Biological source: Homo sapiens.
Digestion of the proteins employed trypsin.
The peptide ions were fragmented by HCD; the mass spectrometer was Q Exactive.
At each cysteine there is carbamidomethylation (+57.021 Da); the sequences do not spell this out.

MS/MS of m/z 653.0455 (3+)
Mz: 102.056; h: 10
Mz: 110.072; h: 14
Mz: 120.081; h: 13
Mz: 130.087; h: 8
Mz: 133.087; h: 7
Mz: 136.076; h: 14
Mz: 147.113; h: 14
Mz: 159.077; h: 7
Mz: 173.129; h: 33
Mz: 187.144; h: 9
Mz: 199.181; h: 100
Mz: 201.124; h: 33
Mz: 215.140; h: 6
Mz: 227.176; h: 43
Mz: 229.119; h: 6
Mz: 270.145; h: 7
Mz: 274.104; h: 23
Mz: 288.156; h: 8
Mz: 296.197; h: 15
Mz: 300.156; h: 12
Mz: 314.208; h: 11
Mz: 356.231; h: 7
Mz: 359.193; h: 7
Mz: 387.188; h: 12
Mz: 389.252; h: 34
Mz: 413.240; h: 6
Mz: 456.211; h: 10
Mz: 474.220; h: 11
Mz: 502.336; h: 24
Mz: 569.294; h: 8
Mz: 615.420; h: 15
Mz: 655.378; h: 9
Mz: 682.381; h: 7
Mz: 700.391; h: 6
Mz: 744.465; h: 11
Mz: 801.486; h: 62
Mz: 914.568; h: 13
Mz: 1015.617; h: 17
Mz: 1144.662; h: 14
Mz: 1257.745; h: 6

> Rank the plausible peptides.
ILSISADIETIGEILK[GG]K - confident

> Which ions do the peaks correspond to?
| m/z | ion |
|---|---|
| 102.056 | immonium E |
| 130.087 | y1-NH3 |
| 147.113 | y1 |
| 159.077 | int. SA |
| 173.129 | int. LS-CO |
| 187.144 | int. TI-CO |
| 199.181 | a2 |
| 201.124 | int. LS |
| 215.140 | int. TI |
| 227.176 | b2 |
| 229.119 | int. DI |
| 270.145 | int. SIS-H2O |
| 274.104 | int. SAD |
| 288.156 | int. SIS |
| 296.197 | b3-H2O |
| 300.156 | int. ADI |
| 314.208 | b3 |
| 356.231 | int. LK[GG] |
| 359.193 | int. SISA |
| 387.188 | int. ISAD |
| 389.252 | y2 |
| 413.240 | int. IGEI |
| 502.336 | y3 |
| 615.420 | y4 |
| 682.381 | b7-H2O |
| 700.391 | b7 |
| 744.465 | y5 |
| 801.486 | y6 |
| 914.568 | y7 |
| 1015.617 | y8 |
| 1144.662 | y9 |
| 1257.745 | y10 |

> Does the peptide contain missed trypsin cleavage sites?
Zero missed sites.

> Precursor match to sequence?
The m/z should be 653.0454 in theory, so the error is +0.2 ppm.

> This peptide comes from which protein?
Heterogeneous nuclear ribonucleoprotein K (HNRNPK, P61978), residues 87 to 103.

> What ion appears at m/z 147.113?
Identity of m/z 147.113: y1 - the last residue (K), charge 1+.